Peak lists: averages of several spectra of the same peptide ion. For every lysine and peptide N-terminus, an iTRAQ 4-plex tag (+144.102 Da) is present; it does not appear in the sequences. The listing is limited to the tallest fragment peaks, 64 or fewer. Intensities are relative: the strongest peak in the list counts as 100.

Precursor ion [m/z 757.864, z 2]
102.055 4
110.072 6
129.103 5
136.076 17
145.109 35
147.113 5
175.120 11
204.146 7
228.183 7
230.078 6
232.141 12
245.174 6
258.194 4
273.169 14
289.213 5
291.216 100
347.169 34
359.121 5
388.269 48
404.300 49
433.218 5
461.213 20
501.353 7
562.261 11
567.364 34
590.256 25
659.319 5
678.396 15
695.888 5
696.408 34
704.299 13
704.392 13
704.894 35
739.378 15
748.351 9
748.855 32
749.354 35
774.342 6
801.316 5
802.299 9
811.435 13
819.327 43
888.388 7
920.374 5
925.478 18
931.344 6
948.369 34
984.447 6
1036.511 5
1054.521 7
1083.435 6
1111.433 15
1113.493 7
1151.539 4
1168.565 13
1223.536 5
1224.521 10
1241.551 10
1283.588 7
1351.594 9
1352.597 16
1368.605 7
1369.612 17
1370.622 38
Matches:
1. SDNENDEYLK [near certain]
Chemical formula: C58[13C]6H99N15[15N]2O25
Share of listed intensity explained: 68%
Bond coverage: 9 of 9
Order not shown by the fragments: none
Fragment annotation: y1 at 291.216; y2 at 404.300; y3 at 567.364; y4 at 696.408; y5 at 811.435; y6 at 925.478; y7 at 1054.521; y8 at 1168.565; y9 at 1283.588; b1 at 232.141; b2 at 347.169; b3 at 461.213; b4 at 590.256; b5 at 704.299; b6 at 819.327; b7 at 948.369; b8 at 1111.433; b9 at 1224.521; y4-H2O at 678.396; y7-H2O at 1036.511; y8-NH3 at 1151.539; b6-H2O at 801.316; b6-NH3 at 802.299; b7-NH3 at 931.344; a1 at 204.146; a3 at 433.218; a4 at 562.261; a7 at 920.374; a8 at 1083.435; prec-H2O++ at 748.855; prec-NH3++ at 749.354; internal-DN at 230.078; internal-DNE at 359.121; immonium E at 102.055; immonium Y at 136.076; intact tag at 145.109

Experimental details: The sample material stems from Plasmodium falciparum. The peptide ions were fragmented by HCD.